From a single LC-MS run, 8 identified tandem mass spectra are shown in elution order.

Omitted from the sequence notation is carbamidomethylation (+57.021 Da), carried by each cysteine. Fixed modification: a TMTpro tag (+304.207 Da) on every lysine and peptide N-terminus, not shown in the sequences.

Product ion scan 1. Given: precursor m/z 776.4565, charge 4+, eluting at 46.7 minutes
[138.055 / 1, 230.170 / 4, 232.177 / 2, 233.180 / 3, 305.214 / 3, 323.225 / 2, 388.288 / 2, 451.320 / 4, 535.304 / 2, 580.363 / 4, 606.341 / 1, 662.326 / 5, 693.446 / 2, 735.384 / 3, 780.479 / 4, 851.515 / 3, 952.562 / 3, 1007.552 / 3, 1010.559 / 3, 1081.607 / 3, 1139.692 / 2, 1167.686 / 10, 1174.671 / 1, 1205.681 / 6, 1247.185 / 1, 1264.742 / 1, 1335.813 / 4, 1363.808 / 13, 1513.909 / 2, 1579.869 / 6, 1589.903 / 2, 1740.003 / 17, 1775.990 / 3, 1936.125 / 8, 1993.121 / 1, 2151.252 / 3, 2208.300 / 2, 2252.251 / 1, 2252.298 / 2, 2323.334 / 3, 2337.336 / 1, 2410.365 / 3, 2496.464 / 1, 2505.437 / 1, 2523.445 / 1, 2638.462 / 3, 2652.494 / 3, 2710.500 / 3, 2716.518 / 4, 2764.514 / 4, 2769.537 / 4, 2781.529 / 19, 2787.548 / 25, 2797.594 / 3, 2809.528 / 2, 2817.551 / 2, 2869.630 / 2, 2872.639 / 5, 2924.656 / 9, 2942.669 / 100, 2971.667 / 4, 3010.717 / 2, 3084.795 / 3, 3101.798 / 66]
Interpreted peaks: 451.320 (y1), 580.363 (y2), 693.446 (y3), 780.479 (y4), 851.515 (y5), 952.562 (y6), 1081.607 (y7), 1513.909 (y8), 1740.003 (y10), 1936.125 (y12), 535.304 (b2), 606.341 (b3), 735.384 (b4), 1167.686 (b5), 1264.742 (b6), 1363.808 (b7), 1589.903 (b9), 2151.252 (b11), 2252.298 (b12), 2323.334 (b13), 2410.365 (b14), 1205.681 (b14 2+), 2523.445 (b15), 2652.494 (b16), 2505.437 (b15-H2O), 1139.692 (a5), 1335.813 (a7), 305.214 (whole tag)
Possible identities:
1. TEAEKPVPEKETASIEK (99%)
Mods: only the fixed ones
Bonds covered: 14 of 16
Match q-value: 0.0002
Order not fixed by the main ion series: T1-E2, P8-E9

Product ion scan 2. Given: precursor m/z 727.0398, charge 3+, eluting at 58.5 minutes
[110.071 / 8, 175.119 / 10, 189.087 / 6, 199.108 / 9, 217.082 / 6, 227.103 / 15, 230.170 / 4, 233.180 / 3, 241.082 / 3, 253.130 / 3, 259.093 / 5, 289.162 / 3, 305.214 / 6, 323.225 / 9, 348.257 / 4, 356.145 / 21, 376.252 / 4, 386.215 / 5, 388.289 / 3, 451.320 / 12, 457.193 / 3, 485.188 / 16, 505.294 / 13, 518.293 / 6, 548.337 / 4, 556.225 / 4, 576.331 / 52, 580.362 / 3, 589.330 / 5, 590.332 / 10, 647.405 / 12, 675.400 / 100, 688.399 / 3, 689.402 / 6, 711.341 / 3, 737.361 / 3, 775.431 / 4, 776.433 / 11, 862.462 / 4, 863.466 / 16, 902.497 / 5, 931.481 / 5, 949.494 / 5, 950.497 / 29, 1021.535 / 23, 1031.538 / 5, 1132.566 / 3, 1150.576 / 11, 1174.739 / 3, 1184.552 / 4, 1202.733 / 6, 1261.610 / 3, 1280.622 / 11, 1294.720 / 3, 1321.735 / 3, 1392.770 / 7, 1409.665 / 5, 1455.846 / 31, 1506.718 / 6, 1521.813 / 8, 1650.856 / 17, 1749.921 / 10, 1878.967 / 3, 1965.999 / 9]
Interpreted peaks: 175.119 (y1), 518.293 (y4), 589.330 (y5), 688.399 (y6), 775.431 (y7), 862.462 (y8), 949.494 (y9), 376.252 (b1), 505.294 (b2), 576.331 (b3), 675.400 (b4), 931.481 (y9-H2O), 348.257 (a1), 548.337 (a3), 647.405 (a4), 356.145 (internal PEE), 485.188 (internal PEEE), 556.225 (internal PEEEA), 305.214 (whole tag)
Possible identities:
1. AEAVPEEEASSSVATLER (99%)
Mods: only the fixed ones
Bonds covered: 11 of 17
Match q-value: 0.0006
Order not fixed by the main ion series: P5-A9, T15-E17

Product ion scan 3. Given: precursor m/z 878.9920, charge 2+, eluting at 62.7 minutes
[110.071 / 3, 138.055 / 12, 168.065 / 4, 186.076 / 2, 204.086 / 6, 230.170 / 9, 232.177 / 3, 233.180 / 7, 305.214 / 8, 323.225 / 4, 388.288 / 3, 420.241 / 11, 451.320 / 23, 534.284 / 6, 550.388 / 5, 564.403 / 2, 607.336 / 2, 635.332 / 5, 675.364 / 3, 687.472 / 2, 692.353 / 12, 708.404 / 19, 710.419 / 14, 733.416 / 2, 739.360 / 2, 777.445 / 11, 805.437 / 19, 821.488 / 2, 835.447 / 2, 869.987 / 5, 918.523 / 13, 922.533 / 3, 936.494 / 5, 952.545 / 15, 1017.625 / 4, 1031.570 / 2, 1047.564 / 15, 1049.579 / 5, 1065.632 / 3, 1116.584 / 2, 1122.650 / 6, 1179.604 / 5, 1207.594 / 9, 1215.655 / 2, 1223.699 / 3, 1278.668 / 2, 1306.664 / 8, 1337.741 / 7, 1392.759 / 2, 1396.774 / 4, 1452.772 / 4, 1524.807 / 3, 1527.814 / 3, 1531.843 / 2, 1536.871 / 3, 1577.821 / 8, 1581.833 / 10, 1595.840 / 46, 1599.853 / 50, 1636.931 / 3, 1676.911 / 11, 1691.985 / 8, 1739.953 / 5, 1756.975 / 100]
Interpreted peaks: 451.320 (y1), 550.388 (y2), 710.419 (y3), 952.545 (y5), 1065.632 (y6), 1122.650 (y7), 1223.699 (y8), 1337.741 (y9), 420.241 (b1), 534.284 (b2), 635.332 (b3), 692.353 (b4), 805.437 (b5), 918.523 (b6), 1047.564 (b7), 1207.594 (b8), 1306.664 (b9), 607.336 (a3), 777.445 (a5), 1179.604 (a8), 1278.668 (a9), 869.987 (parent-H2O 2+), 1756.975 (parent), 305.214 (whole tag)
Possible identities:
1. DNTGILECVK (99%)
Mods: only the fixed ones
Bonds covered: 9 of 9
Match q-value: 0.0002
Order not fixed by the main ion series: none

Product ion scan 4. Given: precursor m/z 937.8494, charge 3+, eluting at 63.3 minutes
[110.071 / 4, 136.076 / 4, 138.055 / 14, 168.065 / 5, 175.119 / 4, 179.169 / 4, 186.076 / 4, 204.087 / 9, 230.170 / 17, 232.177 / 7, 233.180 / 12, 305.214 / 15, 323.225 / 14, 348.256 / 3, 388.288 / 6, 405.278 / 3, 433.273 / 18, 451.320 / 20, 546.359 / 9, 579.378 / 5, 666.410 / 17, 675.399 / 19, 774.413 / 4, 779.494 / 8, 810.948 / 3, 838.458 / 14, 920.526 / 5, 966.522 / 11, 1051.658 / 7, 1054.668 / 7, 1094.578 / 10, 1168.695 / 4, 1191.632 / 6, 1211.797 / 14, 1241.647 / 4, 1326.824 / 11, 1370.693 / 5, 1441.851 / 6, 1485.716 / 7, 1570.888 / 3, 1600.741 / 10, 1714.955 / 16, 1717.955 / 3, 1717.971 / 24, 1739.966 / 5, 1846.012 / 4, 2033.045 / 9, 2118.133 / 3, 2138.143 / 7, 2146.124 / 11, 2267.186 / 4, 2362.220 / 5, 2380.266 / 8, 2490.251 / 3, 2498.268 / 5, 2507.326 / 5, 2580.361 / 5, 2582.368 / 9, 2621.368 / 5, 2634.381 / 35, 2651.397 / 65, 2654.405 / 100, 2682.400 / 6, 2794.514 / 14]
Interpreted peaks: 451.320 (y1), 579.378 (y2), 666.410 (y3), 779.494 (y4), 1211.797 (y5), 1326.824 (y6), 1441.851 (y7), 1570.888 (y8), 1717.955 (y9), 1846.012 (y10), 433.273 (b1), 546.359 (b2), 675.399 (b3), 838.458 (b4), 966.522 (b5), 1094.578 (b6), 1241.647 (b7), 1370.693 (b8), 1485.716 (b9), 1600.741 (b10), 2033.045 (b11), 2146.124 (b12), 2362.220 (y14-NH3), 405.278 (a1), 2118.133 (a12), 136.076 (Imm-Y), 305.214 (whole tag)
Possible identities:
1. QLEYQQFEDDKLSQK (99%)
Mods: only the fixed ones
Bonds covered: 14 of 14
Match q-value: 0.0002
Order not fixed by the main ion series: none

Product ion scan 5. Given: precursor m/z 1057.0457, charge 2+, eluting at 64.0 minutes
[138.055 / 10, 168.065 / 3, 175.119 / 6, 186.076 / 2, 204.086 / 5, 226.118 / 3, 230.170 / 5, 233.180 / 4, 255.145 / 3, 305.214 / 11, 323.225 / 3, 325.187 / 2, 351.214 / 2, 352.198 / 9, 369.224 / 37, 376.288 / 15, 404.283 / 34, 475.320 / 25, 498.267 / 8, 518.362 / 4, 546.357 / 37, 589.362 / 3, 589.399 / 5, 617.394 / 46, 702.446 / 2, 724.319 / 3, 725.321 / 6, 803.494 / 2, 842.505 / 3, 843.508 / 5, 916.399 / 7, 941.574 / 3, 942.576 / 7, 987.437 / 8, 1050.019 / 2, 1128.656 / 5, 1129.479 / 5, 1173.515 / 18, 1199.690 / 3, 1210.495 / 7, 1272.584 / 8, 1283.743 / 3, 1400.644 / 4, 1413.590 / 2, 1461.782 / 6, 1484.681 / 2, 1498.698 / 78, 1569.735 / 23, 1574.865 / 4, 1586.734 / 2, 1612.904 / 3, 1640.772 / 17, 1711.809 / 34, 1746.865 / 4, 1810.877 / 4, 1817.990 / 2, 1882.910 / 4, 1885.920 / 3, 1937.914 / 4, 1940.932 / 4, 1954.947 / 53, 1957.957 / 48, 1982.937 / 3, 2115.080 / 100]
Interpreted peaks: 175.119 (y1), 369.224 (y3), 498.267 (y4), 404.283 (b1), 475.320 (b2), 546.357 (b3), 617.394 (b4), 842.505 (b6), 941.574 (b7), 255.145 (y2-NH3), 351.214 (y3-H2O), 352.198 (y3-NH3), 376.288 (a1), 518.362 (a3), 589.399 (a4), 325.187 (internal PQV), 305.214 (whole tag)
Possible identities:
1. VAAAPQVWAGCAEEPPR (99%)
Mods: only the fixed ones
Bonds covered: 9 of 16
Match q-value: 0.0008
Order not fixed by the main ion series: P5-Q6, W8-E13

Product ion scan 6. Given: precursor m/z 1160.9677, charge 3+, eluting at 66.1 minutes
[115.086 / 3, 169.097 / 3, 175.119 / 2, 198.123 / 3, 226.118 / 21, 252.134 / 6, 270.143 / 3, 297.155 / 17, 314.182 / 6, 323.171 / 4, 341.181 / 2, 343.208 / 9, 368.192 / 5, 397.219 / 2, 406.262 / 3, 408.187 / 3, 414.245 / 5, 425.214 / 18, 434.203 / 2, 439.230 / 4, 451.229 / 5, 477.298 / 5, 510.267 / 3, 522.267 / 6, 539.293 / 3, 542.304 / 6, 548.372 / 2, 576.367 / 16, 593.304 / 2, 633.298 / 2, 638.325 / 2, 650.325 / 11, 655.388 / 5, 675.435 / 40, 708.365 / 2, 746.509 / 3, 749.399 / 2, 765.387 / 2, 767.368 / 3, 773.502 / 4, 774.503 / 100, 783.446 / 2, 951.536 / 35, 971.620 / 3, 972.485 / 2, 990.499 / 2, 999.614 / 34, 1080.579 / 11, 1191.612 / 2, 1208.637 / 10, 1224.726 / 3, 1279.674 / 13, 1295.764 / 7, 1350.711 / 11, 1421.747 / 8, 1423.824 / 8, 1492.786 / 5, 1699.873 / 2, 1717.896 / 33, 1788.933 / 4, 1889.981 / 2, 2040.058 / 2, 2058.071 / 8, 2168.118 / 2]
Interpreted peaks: 175.119 (y1), 343.208 (y3), 414.245 (y4), 542.304 (y5), 655.388 (y6), 783.446 (y7), 951.536 (y9), 1080.579 (y10), 1208.637 (y11), 1279.674 (y12), 1350.711 (y13), 1421.747 (y14), 1492.786 (y15), 1717.896 (y17), 1788.933 (y18), 1889.981 (y19), 2058.071 (y21), 406.262 (b1), 477.298 (b2), 576.367 (b3), 675.435 (b4), 774.503 (b5), 999.614 (b7), 1224.726 (b9), 1295.764 (b10), 1423.824 (b11), 397.219 (y4-NH3), 1191.612 (y11-NH3), 1699.873 (y17-H2O), 2040.058 (y21-H2O), 2168.118 (y22-H2O), 548.372 (a3), 746.509 (a5), 971.620 (a7), 169.097 (internal PA), 198.123 (internal PQ-CO), 226.118 (internal PQ), 252.134 (internal PAT-H2O), 270.143 (internal PAT), 297.155 (internal PQA), 323.171 (internal PQP), 341.181 (internal PATA), 368.192 (internal AQPA), 425.214 (internal QPQA), 439.230 (internal PQAAA), 451.229 (internal PQPQ), 510.267 (internal PQAAAA), 522.267 (internal PQPQA), 593.304 (internal PQAQPA), 650.325 (internal PQPQAQ)
Possible identities:
1. TAVVVPQPQAQPATAPQAAAAQEPAQIQAPAR (99%)
Mods: only the fixed ones
Bonds covered: 25 of 31
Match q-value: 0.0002
Order not fixed by the main ion series: P6-Q7, P8-Q9, P12-A13, P16-Q17, P24-A25, P30-A31

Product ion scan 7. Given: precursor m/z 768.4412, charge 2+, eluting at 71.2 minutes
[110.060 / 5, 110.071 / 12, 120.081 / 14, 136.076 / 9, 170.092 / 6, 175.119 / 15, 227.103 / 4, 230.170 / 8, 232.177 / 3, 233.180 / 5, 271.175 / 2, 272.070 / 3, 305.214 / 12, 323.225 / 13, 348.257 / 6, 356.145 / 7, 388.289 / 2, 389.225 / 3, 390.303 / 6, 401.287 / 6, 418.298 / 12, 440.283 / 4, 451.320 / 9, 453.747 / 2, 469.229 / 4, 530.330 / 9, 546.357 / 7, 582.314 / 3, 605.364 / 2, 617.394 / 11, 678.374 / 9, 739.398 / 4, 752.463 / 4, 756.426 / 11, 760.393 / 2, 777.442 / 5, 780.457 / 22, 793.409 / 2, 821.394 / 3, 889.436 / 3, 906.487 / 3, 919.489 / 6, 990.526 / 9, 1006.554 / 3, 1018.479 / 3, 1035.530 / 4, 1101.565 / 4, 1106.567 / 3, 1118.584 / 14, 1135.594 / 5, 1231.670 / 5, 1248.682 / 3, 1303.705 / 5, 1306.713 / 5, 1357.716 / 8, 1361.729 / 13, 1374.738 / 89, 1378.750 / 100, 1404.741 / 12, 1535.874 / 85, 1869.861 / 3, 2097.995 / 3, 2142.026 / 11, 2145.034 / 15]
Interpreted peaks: 175.119 (y1), 401.287 (y3), 530.330 (y4), 756.426 (y6), 919.489 (y7), 990.526 (y8), 1118.584 (y9), 418.298 (b1), 546.357 (b2), 617.394 (b3), 780.457 (b4), 1006.554 (b6), 1135.594 (b7), 1248.682 (b8), 271.175 (y2-NH3), 739.398 (y6-NH3), 1101.565 (y9-NH3), 390.303 (a1), 752.463 (a4), 1535.874 (parent), 356.145 (internal PEE), 469.229 (internal PEEL), 582.314 (internal PEELI), 136.076 (Imm-Y), 305.214 (whole tag)
Possible identities:
1. LQAYPEELIR (99%)
Mods: only the fixed ones
Bonds covered: 8 of 9
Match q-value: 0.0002
Order not fixed by the main ion series: P5-E6

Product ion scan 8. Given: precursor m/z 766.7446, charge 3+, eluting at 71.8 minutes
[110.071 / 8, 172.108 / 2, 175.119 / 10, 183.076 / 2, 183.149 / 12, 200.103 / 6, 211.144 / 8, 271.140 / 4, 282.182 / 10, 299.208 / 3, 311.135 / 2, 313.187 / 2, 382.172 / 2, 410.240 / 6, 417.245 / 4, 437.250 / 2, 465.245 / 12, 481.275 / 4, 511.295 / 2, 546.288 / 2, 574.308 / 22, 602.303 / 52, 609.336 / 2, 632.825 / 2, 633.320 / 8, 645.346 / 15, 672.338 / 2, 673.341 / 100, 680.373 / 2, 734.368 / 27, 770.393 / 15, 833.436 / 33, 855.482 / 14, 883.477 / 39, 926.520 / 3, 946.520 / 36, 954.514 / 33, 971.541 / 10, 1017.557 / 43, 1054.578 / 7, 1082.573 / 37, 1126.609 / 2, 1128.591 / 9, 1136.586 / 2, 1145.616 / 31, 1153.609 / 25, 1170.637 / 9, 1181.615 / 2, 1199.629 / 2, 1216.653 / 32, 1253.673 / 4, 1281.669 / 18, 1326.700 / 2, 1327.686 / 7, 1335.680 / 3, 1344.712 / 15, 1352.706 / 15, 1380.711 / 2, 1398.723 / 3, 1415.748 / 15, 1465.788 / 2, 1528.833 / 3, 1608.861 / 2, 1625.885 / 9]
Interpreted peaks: 175.119 (y1), 417.245 (y3), 546.288 (y4), 633.320 (y5), 734.368 (y6), 833.436 (y7), 946.520 (y8), 1017.557 (y9), 1145.616 (y10), 1216.653 (y11), 1344.712 (y12), 1415.748 (y13), 1528.833 (y14), 1625.885 (y15), 465.245 (b1), 602.303 (b2), 673.341 (b3), 770.393 (b4), 883.477 (b5), 954.514 (b6), 1082.573 (b7), 1153.609 (b8), 1281.669 (b9), 1352.706 (b10), 1465.788 (b11), 1128.591 (y10-NH3), 1199.629 (y11-NH3), 1326.700 (y12-H2O), 1327.686 (y12-NH3), 1398.723 (y13-NH3), 1608.861 (y15-NH3), 1136.586 (b8-NH3), 632.825 (b9-NH3 2+), 1335.680 (b10-NH3), 437.250 (a1), 574.308 (a2), 645.346 (a3), 855.482 (a5), 926.520 (a6), 1054.578 (a7), 1253.673 (a9), 172.108 (internal AQ-CO), 183.149 (internal PL-CO), 200.103 (internal AQ), 211.144 (internal PL), 271.140 (internal AQA), 282.182 (internal APL), 313.187 (internal LAQ), 410.240 (internal PLAQ), 481.275 (internal PLAQA), 609.336 (internal PLAQAQ), 110.071 (Imm-H)
Possible identities:
1. CHAPLAQAQALVTSELER (99%)
Mods: only the fixed ones
Bonds covered: 16 of 17
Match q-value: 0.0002
Order not fixed by the main ion series: L16-E17

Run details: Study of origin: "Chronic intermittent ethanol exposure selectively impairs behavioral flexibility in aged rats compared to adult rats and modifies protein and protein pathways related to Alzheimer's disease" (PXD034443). The sample was obtained from Rattus norvegicus. Sample conditions: material: hippocampus; time: aged (70 weeks old at start); tmt mix: ethanol gavage and water gavage rats; fraction: 24. The digesting enzyme was trypsin. The mass spectrometer was Q Exactive HF.